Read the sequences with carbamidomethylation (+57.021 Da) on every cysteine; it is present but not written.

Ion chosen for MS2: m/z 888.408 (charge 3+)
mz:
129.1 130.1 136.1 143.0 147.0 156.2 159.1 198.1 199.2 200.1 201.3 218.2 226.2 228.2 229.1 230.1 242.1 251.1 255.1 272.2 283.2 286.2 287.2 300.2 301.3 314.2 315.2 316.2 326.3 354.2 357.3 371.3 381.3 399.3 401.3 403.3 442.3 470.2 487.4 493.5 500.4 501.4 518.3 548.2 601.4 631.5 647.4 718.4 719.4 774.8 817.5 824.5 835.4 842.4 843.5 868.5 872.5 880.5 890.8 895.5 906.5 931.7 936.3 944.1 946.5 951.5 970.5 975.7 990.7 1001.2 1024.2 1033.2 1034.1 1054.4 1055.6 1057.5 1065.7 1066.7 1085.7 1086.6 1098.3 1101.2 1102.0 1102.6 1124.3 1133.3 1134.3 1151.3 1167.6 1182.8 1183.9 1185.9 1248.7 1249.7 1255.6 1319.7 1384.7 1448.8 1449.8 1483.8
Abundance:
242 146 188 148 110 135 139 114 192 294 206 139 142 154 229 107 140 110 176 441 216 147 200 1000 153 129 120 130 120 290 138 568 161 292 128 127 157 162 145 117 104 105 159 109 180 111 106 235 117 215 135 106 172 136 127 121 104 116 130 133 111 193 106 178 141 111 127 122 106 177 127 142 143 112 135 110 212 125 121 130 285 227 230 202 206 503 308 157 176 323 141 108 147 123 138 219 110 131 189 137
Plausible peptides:
1) GGGGAVAEDSSEVVEAYDKFM(ox)SGSVAK - 0.99
Intensity explained: 33%; Backbone bonds with an ion: 16 of 26; From protein: Adenylyl cyclase-associated protein (A0A913XY35); Location: 26-52; Residues whose order the peaks leave open: S10-V14, F20-M21, G23-V25
Assigned peaks:
* 300.2 = b5
* 371.3 = a6
* 1133.3 = y21 2+
* 272.2 = a5
* 1182.8 = y22 2+
* 399.3 = b6
* 1102.0 = b22 2+
* 229.1 = b4
* 1319.7 = y12
* 136.1 = imm(Y)
* 470.2 = b7
* 381.3 = b6-H2O
* 1248.7 = y11
* 1033.2 = y19 2+
* 218.2 = y2
* 842.4 = y8
* 1448.8 = y13
* 970.5 = y9
* 1249.7 = y11 M+1
* 975.7 = y18 2+
* 1085.7 = y10
* 147.0 = y1
* 548.2 = y6

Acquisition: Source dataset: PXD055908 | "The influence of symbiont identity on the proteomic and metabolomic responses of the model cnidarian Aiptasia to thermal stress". The biological source of the sample is Exaiptasia diaphana. Experimental condition: material: host tissue fraction (symbionts removed). The peptides come from proteins digested with trypsin. The mass spectrometer used was Orbitrap Fusion Lumos, with HCD as the fragmentation method. The fragment scans are low resolution (about ±0.5 m/z).